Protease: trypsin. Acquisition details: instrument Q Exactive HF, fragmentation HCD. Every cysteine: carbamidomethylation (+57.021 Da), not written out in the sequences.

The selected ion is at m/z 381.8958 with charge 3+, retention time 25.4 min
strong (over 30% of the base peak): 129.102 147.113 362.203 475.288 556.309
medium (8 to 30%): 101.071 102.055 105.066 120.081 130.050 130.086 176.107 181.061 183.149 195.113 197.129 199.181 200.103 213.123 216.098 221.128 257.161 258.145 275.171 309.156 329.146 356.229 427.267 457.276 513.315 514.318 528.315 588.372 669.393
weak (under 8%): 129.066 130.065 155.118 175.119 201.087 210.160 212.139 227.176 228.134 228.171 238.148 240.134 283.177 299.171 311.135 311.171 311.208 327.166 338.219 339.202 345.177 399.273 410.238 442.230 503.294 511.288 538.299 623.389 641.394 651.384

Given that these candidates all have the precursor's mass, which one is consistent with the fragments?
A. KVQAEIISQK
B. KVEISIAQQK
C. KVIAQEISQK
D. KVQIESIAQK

Choose A, KVQAEIISQK. Series b and y, matched ions: 11 for A, 3 for B, 7 for C and 4 for D.

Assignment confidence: firm
Matched peaks: 101.071 is imm. Q, 102.055 is imm. E, 129.102 is y1-18, 130.086 is y1-17, 147.113 is y1, 199.181 is int(II-28), 200.103 is int(QA), 201.087 is int(AE), 210.160 is b2-18, 216.098 is int(SQ), 227.176 is int(II), 228.134 is int(VQ), 228.171 is b2, 238.148 is y4^2, 257.161 is y2-18, 258.145 is y2-17, 275.171 is y2, 299.171 is int(VQA), 311.135 is int(QAE-18), 329.146 is int(QAE), 338.219 is b3-18, 339.202 is b3-17, 345.177 is y3-17, 356.229 is b3, 362.203 is y3, 399.273 is a4, 410.238 is b4-17, 427.267 is b4, 442.230 is int(QAEI), 457.276 is y4-18, 475.288 is y4, 528.315 is a5, 538.299 is b5-18, 556.309 is b5, 588.372 is y5, 641.394 is a6, 651.384 is b6-18, 669.393 is b6